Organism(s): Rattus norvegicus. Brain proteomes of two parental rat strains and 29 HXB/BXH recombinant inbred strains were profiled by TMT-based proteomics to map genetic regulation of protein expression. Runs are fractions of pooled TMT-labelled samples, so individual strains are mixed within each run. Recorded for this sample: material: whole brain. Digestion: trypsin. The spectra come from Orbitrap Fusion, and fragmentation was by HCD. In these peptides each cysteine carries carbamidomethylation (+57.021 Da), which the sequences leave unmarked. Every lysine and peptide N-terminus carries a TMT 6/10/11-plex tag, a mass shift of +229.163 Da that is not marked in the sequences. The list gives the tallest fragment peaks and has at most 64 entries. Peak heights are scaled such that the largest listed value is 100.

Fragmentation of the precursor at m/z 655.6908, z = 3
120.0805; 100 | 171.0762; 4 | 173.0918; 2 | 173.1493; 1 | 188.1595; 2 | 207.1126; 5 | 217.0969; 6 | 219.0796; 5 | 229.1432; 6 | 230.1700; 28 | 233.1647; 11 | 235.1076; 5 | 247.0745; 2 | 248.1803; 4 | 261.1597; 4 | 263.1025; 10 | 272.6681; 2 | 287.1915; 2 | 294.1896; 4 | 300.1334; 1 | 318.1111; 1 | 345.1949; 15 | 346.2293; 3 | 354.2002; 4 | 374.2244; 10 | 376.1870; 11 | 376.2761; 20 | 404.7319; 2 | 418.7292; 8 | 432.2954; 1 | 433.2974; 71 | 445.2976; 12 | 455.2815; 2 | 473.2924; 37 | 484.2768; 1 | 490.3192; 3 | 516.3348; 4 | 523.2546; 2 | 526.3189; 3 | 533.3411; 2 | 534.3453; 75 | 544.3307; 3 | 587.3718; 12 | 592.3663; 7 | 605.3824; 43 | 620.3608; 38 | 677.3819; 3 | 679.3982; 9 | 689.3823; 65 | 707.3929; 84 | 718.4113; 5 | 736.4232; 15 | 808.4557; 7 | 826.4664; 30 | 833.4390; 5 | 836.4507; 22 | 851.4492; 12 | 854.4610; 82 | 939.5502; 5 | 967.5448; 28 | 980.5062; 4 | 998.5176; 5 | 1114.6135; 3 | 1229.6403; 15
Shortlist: {"GSVFSFLFDMATGK": "very high, 99%"}
Mods: only the fixed ones; Formula: C86[13C]8H143N17[15N]2O24S; Calculated mass: 1964.0483 Da; Mass error: +1.1 ppm; Share of listed intensity explained: 93%; Cleavages seen: 13 of 13; From protein: WD repeat domain 13 (Wdr13, G3V6Q3); Protein positions: 326-339; Species: Rattus norvegicus; Residues the ladder does not order: none
Peaks accounted for: 120.0805 [imm(F)], 173.0918 [AT internal], 207.1126 [FS-CO internal], 217.0969 [FS-H2O internal], 219.0796 [DM-CO internal], 230.1700 [intact tag], 233.1647 [FL-CO internal], 235.1076 [FS internal], 247.0745 [DM internal], 261.1597 [FL internal], 263.1025 [FD internal], 287.1915 [b(1)], 294.1896 [y(4)-H2O^2], 318.1111 [DMA internal], 346.2293 [a(2)], 374.2244 [b(2)], 376.1870 [LFD internal], 376.2761 [y(1)], 433.2974 [y(2)], 445.2976 [a(3)], 455.2815 [b(3)-H2O], 473.2924 [b(3)], 516.3348 [y(3)-H2O], 523.2546 [FLFD internal], 534.3453 [y(3)], 587.3718 [y(4)-H2O], 592.3663 [a(4)], 605.3824 [y(4)], 620.3608 [b(4)], 679.3982 [a(5)], 689.3823 [b(5)-H2O], 707.3929 [b(5)], 718.4113 [y(5)-H2O], 736.4232 [y(5)], 826.4664 [a(6)], 833.4390 [y(6)-H2O], 836.4507 [b(6)-H2O], 851.4492 [y(6)], 854.4610 [b(6)], 939.5502 [a(7)], 967.5448 [b(7)], 980.5062 [y(7)-H2O], 998.5176 [y(7)], 1114.6135 [b(8)], 1229.6403 [b(9)]